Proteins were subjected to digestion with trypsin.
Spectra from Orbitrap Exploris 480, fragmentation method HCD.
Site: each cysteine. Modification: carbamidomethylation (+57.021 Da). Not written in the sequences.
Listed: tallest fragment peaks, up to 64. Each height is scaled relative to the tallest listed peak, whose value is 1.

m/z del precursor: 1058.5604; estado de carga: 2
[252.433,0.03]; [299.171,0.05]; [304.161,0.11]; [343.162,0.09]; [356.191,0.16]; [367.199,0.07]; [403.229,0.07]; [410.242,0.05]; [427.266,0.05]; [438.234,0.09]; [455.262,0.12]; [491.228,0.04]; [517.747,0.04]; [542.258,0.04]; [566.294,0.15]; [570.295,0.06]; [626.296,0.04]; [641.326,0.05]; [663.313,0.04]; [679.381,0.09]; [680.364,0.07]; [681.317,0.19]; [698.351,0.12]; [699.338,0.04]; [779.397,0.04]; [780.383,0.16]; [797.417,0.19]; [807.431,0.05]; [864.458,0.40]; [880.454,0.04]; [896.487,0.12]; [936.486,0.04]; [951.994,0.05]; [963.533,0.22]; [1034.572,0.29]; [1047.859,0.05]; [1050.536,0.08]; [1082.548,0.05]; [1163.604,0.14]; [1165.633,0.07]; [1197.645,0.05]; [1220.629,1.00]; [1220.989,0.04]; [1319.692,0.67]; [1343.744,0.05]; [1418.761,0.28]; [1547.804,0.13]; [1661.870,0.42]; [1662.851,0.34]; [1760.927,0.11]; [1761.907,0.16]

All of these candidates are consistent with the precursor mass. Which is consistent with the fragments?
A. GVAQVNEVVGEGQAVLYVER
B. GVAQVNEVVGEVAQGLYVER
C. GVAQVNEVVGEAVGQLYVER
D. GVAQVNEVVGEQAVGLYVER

C - GVAQVNEVVGEAVGQLYVER.

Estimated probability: 99%
Labelled peaks: 299.171 (internal VAQ) | 304.161 (y2) | 343.162 (internal VNE) | 356.191 (b4) | 403.229 (y3) | 427.266 (a5) | 438.234 (b5-NH3) | 455.262 (b5) | 566.294 (y4) | 679.381 (y5) | 681.317 (b7-NH3) | 698.351 (b7) | 779.397 (b8-H2O) | 780.383 (b8-NH3) | 797.417 (b8) | 807.431 (y6) | 864.458 (y7) | 896.487 (b9) | 936.486 (b10-NH3) | 963.533 (y8) | 1034.572 (y9) | 1082.548 (b11) | 1163.604 (y10) | 1220.629 (y11) | 1319.692 (y12) | 1418.761 (y13) | 1547.804 (y14) | 1661.870 (y15) | 1760.927 (y16)